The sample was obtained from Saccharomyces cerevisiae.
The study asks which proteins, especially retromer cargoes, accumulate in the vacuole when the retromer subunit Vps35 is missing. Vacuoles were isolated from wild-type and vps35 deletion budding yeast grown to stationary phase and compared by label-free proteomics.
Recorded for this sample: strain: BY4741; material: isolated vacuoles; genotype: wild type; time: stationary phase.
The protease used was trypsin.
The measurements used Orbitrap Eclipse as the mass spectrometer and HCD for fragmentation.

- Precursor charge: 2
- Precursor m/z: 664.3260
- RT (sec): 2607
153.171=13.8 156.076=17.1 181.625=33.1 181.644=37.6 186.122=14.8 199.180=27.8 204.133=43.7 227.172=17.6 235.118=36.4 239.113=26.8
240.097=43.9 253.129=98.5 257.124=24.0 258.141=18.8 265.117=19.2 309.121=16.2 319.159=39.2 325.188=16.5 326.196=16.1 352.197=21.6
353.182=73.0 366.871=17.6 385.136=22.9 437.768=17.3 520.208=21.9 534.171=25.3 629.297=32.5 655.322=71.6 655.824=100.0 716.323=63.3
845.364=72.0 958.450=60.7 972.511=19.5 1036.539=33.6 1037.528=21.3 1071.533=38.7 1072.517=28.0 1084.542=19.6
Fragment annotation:
* 186.12 = y2-H2O
* 204.13 = y2
* 239.11 = b2-H2O
* 240.10 = b2-NH3
* 257.12 = b2
* 319.16 = y3
* 352.20 = b3-H2O
* 353.18 = b3-NH3
* 629.30 = y5
* 655.32 = prec-H2O++
* 655.82 = prec-H2O++ isotope
* 716.32 = y6
* 845.36 = y7
* 958.45 = y8
* 1071.53 = y9
Shortlist:
  QQLLESYFDGK (99%)
PTMs: none; Precursor error: -6.1 ppm; Share of listed intensity explained: 55%; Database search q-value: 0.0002; Taxon: Saccharomyces cerevisiae; Measured neutral mass: 1326.637 Da; Order not fixed by the main ion series: Y7-F8, G10-K11